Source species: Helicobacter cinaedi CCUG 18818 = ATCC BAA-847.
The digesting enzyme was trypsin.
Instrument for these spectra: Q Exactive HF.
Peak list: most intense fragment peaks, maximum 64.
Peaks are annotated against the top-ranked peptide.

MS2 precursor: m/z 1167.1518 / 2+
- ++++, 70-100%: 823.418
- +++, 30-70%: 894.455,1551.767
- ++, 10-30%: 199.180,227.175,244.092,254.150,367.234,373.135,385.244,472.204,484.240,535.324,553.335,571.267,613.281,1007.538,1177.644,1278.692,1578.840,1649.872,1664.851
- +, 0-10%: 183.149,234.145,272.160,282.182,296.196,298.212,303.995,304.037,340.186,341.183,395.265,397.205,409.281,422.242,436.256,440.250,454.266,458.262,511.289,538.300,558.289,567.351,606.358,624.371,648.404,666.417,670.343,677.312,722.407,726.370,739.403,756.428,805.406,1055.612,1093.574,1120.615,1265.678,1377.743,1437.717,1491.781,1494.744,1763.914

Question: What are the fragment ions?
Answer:
199.180 → a2
227.175 → b2
234.145 → y2
254.150 → int IAS-H2O
272.160 → int IAS
282.182 → int LAP
298.212 → b3
340.186 → int PIE
367.234 → b4-H2O
385.244 → b4
395.265 → int LLAP
397.205 → y3
484.240 → y4
567.351 → b6-H2O
613.281 → y5
666.417 → b7-H2O
677.312 → int PIESYS
726.370 → y6
805.406 → y7-H2O
823.418 → y7
894.455 → y8
1007.538 → y9
1055.612 → b11
1120.615 → y10
1177.644 → y11
1278.692 → y12
1578.840 → y15
1649.872 → y16

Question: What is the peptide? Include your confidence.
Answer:
- IIASLSVASNVTGLLAPIESYSK | 99%
Probably co-isolated: DQEVVVLGGGDTALEEAIYLSR/2 at m/z 1167.59, with b2 244.092, b3 373.135, b4 472.204, y4 538.300, b5 571.267, b6 670.343, y11 1265.678, y13 1437.717, y14 1494.744, y15 1551.767, y16 1664.851, y17 1763.914